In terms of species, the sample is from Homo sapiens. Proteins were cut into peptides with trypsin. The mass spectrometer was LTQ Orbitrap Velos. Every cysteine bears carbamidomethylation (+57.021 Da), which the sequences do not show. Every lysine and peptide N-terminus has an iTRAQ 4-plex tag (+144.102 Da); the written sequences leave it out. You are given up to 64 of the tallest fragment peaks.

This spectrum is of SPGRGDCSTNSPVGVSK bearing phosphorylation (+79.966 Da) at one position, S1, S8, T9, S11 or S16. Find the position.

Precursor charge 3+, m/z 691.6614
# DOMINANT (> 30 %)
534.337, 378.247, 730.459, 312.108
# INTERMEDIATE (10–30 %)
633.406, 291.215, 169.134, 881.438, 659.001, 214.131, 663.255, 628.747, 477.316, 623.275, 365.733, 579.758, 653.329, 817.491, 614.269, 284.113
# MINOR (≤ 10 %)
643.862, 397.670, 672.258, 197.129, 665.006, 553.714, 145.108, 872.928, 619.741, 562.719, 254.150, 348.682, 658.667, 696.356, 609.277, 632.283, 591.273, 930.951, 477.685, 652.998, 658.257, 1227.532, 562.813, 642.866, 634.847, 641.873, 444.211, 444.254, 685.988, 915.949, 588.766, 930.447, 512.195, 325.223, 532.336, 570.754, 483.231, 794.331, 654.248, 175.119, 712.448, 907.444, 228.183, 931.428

b1 at 312.108, b6(2+) at 397.670 and y16(2+) at 881.438 can be matched with the modification on S1, but not with it on S8. Placement on S1 fits b1 at 312.108, b6(2+) at 397.670 and y16(2+) at 881.438; placement on T9 does not. b1 at 312.108, b10(2+) at 628.747 and y16(2+) at 881.438 will fit S1 but will not fit S11. site: S1 | peptide: S(ph)PGRGDCSTNSPVGVSK.

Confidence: near certain
Peaks accounted for: y1 at 291.215, y2 at 378.247, y3 at 477.316, y4 at 534.337, y5 at 633.406, y6 at 730.459, y6(2+) at 365.733, y7 at 817.491, y16(2+) at 881.438, b1 at 312.108, b6 at 794.331, b6(2+) at 397.670, b7(2+) at 477.685, b10(2+) at 628.747, b11(2+) at 672.258, y6-H2O at 712.448, y16-NH3(2+) at 872.928, b6-H3PO4 at 696.356, b6-H3PO4(2+) at 348.682, b8-H2O(2+) at 512.195, b9-H2O(2+) at 562.719, b10-H3PO4(2+) at 579.758, b10-H2O(2+) at 619.741, b11-H3PO4(2+) at 623.275, b11-H2O(2+) at 663.255, a1 at 284.113, precursor-H3PO4(3+) at 659.001, precursor-NH3(3+) at 685.988, int PV-CO at 169.134, int PV at 197.129, int GR at 214.131, int PVG at 254.150, int PGRGD at 483.231, intact tag at 145.108